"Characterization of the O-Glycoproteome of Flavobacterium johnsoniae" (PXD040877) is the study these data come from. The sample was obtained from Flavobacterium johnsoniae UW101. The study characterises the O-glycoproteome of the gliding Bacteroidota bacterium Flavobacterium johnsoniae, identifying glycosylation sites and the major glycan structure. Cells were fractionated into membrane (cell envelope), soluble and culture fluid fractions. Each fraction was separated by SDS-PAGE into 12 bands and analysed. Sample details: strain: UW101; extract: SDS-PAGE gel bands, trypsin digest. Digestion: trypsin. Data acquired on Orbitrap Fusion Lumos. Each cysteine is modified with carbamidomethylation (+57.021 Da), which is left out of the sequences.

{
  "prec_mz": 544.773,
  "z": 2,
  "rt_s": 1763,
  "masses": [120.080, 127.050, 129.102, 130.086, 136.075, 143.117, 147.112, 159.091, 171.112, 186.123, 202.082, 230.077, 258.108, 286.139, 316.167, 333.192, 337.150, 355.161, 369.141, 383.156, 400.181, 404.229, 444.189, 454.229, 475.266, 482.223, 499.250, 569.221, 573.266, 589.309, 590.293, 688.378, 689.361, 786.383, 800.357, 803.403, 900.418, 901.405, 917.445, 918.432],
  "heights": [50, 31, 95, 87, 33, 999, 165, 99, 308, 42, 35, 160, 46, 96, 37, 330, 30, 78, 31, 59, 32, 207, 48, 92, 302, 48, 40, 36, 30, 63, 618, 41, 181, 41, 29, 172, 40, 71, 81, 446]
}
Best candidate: GLDNVN[+0.9840]AAWK [0.99]
Modified residues: deamidation on N6 | Formula: C48H73N13O16 | Monoisotopic mass: 1087.5298 Da | Backbone bonds with an ion: 8 of 9 | Taxon: Flavobacterium johnsoniae | Observed mass: 1087.531 Da | Stretches of unproven order: G1-L2
Peak labels: 143.117 is a2+; 590.293 is y5+; 918.432 is y8+; 333.192 is y2+; 171.112 is b2+; 475.266 is y4+; 404.229 is y3+; 689.361 is y6+; 803.403 is y7+; 147.112 is y1+; 230.077 is internal DN; 159.091 is immonium W; 286.139 is b3+; 129.102 is y1-H2O+; 130.086 is y1-NH3+; 901.405 is y8-NH3+; 383.156 is b4-NH3+; 482.223 is b5-NH3+; 444.189 is internal N[+0.9840]AAW; 258.108 is internal N[+0.9840]AA; 786.383 is y7-NH3+; 900.418 is y8-H2O+; 499.250 is b5+; 316.167 is y2-NH3+; 202.082 is internal DN-CO; 400.181 is b4+; 573.266 is y5-NH3+